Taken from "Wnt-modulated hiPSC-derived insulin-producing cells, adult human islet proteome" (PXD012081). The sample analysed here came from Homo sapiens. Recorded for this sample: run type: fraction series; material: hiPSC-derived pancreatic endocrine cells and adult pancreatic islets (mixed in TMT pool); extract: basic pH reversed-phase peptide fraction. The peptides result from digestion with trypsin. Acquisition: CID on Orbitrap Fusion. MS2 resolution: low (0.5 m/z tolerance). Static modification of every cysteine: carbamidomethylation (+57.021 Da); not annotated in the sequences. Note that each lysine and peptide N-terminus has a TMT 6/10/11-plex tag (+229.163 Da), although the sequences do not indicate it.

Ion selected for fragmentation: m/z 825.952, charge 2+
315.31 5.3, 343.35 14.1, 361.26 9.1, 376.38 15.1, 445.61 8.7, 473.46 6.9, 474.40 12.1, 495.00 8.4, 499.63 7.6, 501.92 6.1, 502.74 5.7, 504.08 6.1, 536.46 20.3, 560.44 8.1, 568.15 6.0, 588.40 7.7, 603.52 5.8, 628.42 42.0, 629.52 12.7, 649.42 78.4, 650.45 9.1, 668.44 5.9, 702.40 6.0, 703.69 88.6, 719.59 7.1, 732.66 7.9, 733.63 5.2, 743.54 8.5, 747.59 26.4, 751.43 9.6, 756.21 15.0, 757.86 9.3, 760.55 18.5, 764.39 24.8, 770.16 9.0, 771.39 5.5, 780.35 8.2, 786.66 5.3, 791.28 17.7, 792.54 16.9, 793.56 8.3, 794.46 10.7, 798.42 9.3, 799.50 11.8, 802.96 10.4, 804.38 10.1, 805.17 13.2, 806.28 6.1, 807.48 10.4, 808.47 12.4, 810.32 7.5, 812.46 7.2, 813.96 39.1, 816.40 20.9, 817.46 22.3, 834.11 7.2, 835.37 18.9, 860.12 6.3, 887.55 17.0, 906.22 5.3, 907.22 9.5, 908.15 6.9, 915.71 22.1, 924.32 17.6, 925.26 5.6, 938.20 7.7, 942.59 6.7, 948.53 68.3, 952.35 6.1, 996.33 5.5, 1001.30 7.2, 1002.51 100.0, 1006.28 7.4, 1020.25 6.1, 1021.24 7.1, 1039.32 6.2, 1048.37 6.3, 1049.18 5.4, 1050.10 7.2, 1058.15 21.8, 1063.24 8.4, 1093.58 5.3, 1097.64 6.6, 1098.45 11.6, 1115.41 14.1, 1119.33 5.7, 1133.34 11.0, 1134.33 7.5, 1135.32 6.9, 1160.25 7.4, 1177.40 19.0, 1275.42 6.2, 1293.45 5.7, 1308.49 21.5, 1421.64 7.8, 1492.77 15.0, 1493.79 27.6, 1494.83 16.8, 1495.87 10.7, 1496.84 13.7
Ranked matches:
1) LMNDIADICK	99%
PTMs: only the fixed ones; Chemical formula: C65[13C]8H125N15[15N]2O21S2; Theoretical neutral mass: 1649.8886 Da; Share of listed intensity explained: 43%; Bonds covered: 9 of 9; Source protein: Serine-protein kinase ATM (ATM, Q13315)
Fragment matches: a1 (315.31) | b1 (343.35) | y1 (376.38) | b2 (474.40) | y2 (536.46) | a3 (560.44) | b3 (588.40) | y3 (649.42) | y3 13C (650.45) | b4 (703.69) | y4 (764.39) | b5-18 (798.42) | b5-17 (799.50) | b5 (816.40) | y5 (835.37) | b6 (887.55) | y6 (948.53) | b7 (1002.51) | b8-18 (1097.64) | b8-17 (1098.45) | b8 (1115.41) | y8 (1177.40) | y9 (1308.49)